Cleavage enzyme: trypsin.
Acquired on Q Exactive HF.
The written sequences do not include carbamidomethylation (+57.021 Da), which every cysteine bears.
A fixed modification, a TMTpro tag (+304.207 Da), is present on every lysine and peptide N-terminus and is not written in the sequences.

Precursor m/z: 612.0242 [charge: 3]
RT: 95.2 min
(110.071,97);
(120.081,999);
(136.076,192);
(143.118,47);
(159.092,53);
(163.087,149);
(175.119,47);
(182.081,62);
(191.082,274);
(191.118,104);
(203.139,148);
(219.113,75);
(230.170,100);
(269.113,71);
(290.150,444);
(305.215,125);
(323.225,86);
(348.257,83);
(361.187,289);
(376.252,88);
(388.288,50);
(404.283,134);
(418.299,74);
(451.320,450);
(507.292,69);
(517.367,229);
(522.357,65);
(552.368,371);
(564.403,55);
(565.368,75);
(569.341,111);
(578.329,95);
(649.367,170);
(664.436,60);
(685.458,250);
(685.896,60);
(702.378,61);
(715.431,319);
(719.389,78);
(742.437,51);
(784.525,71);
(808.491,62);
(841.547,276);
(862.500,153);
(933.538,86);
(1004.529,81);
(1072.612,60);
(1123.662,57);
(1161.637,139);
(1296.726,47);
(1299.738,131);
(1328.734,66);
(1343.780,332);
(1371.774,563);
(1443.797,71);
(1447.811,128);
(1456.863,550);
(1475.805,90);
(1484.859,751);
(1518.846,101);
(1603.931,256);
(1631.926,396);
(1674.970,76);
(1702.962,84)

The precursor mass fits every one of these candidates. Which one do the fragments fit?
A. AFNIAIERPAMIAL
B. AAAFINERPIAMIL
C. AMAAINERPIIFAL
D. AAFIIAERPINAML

Which one? C, AMAAINERPIIFAL. Series b and y, matched ions: 6 for A, 2 for B, 11 for C and 2 for D.

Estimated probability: 99%
Fragment ions: y2 = 203.139; y9 = 1072.612; b1 = 376.252; b2 = 507.292; b3 = 578.329; b4 = 649.367; b8 = 1161.637; b10 = 1371.774; b11 = 1484.859; b12 = 1631.926; b13 = 1702.962; a1 = 348.257; a10 = 1343.780; a11 = 1456.863; a12 = 1603.931; a13 = 1674.970; imm F = 120.081; whole tag = 305.215